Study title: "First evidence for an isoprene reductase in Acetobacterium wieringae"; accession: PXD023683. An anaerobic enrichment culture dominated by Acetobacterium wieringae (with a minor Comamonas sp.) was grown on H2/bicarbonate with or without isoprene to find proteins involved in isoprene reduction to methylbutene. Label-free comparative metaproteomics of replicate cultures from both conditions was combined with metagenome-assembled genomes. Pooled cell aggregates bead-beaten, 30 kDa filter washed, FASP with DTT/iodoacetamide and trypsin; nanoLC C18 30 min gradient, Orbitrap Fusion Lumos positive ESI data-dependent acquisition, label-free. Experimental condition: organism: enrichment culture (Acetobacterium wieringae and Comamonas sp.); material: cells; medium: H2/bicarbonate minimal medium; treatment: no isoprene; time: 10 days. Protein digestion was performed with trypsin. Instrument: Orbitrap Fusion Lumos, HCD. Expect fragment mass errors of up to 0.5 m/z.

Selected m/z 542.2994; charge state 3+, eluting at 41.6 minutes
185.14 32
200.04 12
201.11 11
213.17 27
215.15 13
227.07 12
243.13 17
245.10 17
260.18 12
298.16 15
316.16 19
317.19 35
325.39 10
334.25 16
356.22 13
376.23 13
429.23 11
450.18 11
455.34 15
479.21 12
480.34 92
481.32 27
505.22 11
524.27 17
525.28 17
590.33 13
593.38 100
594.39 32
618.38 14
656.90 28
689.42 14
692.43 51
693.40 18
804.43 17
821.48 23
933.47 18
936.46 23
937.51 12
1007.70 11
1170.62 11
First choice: VLLEYADEVIYGLK [0.99]
Molecular formula: C77H121N15O23
Calculated monoisotopic mass: 1623.8760 Da
Error: +0.2 ppm
Backbone bonds with an ion: 10 of 13
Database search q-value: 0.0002
Precursor neutral mass: 1623.876 Da
Fragment matches: y(2) at 260.18 | y(3) at 317.19 | y(4) at 480.34 | y(5) at 593.38 | y(6) at 692.43 | y(7) at 821.48 | y(8) at 936.46 | y(10) at 1170.62 | b(2) at 213.17 | b(4) at 455.34 | b(5) at 618.38 | b(6) at 689.42 | b(7) at 804.43 | b(8) at 933.47 | y(2)-NH3 at 243.13 | a(2) at 185.14 | a(3) at 298.16 | a(5) at 590.33 | y(4) isotope at 481.32 | y(5) isotope at 594.39 | y(6) isotope at 693.40 | y(8) isotope at 937.51